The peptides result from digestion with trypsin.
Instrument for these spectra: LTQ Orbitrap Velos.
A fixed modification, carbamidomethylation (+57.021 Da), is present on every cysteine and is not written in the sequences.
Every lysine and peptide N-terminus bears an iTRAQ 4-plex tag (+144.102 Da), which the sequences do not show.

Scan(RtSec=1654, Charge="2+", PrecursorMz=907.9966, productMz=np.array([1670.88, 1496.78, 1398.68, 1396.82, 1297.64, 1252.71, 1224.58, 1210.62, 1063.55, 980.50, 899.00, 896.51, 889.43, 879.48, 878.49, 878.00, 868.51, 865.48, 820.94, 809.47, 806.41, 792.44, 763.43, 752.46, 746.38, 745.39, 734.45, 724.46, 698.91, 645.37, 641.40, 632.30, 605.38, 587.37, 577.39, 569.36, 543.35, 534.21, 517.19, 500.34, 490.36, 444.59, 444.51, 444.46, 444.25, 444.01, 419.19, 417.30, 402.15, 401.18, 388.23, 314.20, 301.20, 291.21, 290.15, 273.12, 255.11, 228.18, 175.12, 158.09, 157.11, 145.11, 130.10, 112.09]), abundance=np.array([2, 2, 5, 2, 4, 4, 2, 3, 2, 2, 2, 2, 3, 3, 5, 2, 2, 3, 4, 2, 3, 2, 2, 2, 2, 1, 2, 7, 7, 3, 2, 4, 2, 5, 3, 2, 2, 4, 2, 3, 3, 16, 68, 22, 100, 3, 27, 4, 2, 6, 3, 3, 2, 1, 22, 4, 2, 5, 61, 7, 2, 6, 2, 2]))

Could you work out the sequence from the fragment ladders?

The precursor ion (m/z 907.9966, charge 2+) has a neutral mass of 1813.979 Da.

y series, read from the C-terminus, beginning at water plus a proton (19.018):
y1 175.12: +156.10 = R
y2 290.15: +115.03 = D
y3 419.19: +129.04 = E
y4 534.21: +115.02 = D
y5 806.41: +272.20 = K(+144.10)
y(n) 1063.55: +257.14 = a gap that may be R + T (this step gives no order)
y(n) 1210.62: +147.07 = F
y(n) 1297.64: +87.02 = S
What remains between the final y ion and the whole peptide (MH+)? 517.35 = a gap that may be K(+144.10) + T, after taking off the terminal +144.10 (this step gives no order)

Here is the b series, read from the N-terminus and starting from a proton (1.007):
b1 417.30: +416.29 = K(+144.10) with the terminal +144.10
b3 605.38: +188.08 = a gap that may be G + M, or S + T (this step gives no order)
b4 752.46: +147.08 = F
b5 809.47: +57.01 = G
b6 896.51: +87.04 = S
b(n) 1396.82: +500.31 = residues not identified by this step
Gap between the last b ion and the whole peptide (MH+, less water): 400.16 = residues not identified by this step

Joining the ladders at b 417.30 and y 1297.64: 101.05 = T
Joining the ladders at b 896.51 and y 806.41: 113.07 = L/I

Peptide: KTSFGSLKDEDR | calculated mass: 1813.990 Da. Caveat: nothing in these steps tells L from I.

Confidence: 99%
Assigned peaks:
- imm(R-NH3), 112.09
- y1-H2O, 157.11
- y1-NH3, 158.09
- y1, 175.12
- y2-NH3, 273.12
- y2, 290.15
- internal KD, 388.23
- y3-H2O, 401.18
- b1, 417.30
- y3, 419.19
- a2, 490.36
- b2-H2O, 500.34
- y4-NH3, 517.19
- y4, 534.21
- a3, 577.39
- b3-H2O, 587.37
- b3, 605.38
- internal KDED, 632.30
- b8^2, 641.40
- b9^2, 698.91
- a4, 724.46
- b4-H2O, 734.45
- b4, 752.46
- b10^2, 763.43
- y5, 806.41
- b5, 809.47
- b11^2, 820.94
- a6, 868.51
- b6-H2O, 878.49
- b6-NH3, 879.48
- b6, 896.51
- p-H2O^2, 899.00
- y8, 1063.55
- y9, 1210.62
- y10, 1297.64
- b9, 1396.82